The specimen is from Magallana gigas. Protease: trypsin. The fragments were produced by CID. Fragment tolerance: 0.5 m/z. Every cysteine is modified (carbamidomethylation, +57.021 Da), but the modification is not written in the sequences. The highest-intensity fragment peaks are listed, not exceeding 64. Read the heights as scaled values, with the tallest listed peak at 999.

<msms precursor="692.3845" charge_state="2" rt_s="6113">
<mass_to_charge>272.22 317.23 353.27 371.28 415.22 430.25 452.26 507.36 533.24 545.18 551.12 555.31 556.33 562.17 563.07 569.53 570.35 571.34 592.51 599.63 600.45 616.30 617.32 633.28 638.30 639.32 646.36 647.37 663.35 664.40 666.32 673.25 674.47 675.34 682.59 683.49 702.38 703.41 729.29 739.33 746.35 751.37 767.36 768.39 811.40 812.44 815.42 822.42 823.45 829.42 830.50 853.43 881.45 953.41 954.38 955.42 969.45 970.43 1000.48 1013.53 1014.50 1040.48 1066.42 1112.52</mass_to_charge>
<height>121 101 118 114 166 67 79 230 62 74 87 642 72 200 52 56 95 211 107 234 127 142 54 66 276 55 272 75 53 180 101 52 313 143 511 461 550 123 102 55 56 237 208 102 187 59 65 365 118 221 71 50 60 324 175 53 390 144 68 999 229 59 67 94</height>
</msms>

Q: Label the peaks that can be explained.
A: 272.22 is y2 +PR, 555.31 is y5 +PSV, 702.38 is y6 +F, 815.42 is y7 +L, 1013.53 is y9 +PT, 507.36 is y9²⁺, 571.34 is y10²⁺ +Q, 829.42 is b7, 1112.52 is b10 +PSV, 664.40 is b6-H2O, 811.40 is b7-H2O, 353.27 is y3-H2O or b3-H2O, 371.28 is y3 or b3, 556.33 is y5 isotope, 703.41 is y6 isotope, 830.50 is b7 isotope, 1014.50 is y9 isotope

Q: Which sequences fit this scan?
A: ELQPTLFPSVPR - 99%

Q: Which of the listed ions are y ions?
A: y2, y5, y6, y7, y9 and y10.

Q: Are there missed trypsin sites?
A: There are none.